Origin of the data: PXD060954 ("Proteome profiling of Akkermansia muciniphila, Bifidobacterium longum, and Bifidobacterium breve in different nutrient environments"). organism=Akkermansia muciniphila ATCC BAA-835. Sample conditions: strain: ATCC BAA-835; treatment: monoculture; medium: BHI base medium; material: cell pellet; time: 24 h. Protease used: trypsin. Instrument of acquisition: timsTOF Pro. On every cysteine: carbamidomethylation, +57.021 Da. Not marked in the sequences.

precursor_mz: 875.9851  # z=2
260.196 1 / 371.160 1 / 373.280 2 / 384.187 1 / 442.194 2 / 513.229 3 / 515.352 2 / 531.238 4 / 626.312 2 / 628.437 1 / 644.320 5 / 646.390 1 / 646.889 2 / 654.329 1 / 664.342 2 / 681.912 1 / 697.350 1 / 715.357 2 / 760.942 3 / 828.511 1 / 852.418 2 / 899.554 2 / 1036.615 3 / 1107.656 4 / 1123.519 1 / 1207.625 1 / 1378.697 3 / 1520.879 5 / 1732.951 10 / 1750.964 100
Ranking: {"ETGTAALAHAEALAALLK": 0.99}
Mods: none; Monoisotopic mass: 1749.9625 Da; Precursor error: -3.9 ppm; Explained intensity: 92%; Backbone bonds with an ion: 13 of 17; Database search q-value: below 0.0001; Protein: Phage holin family protein (Amuc_0163, B2ULW3); Protein positions: 31-48; Species: Akkermansia muciniphila; Neutral mass: 1749.956 Da; Order not fixed by the main ion series: E1-T2, G3-T4, E11-A12, L17-K18
Fragment matches:
260.20: y(2)
371.16: b(4)-H2O
373.28: y(3)
442.19: b(5)-H2O
513.23: b(6)-H2O
515.35: y(5)
531.24: b(6)
626.31: b(7)-H2O
628.44: y(6)
644.32: b(7)
646.39: y(13)++
646.89: y(13)++ 13C
654.33: b(14)++
681.91: y(14)++
697.35: b(8)-H2O
715.36: b(8)
760.94: y(16)++
828.51: y(8)
852.42: b(9)
899.55: y(9)
1036.62: y(10)
1107.66: y(11)
1123.52: b(12)
1378.70: b(15)
1520.88: y(16)
1750.96: p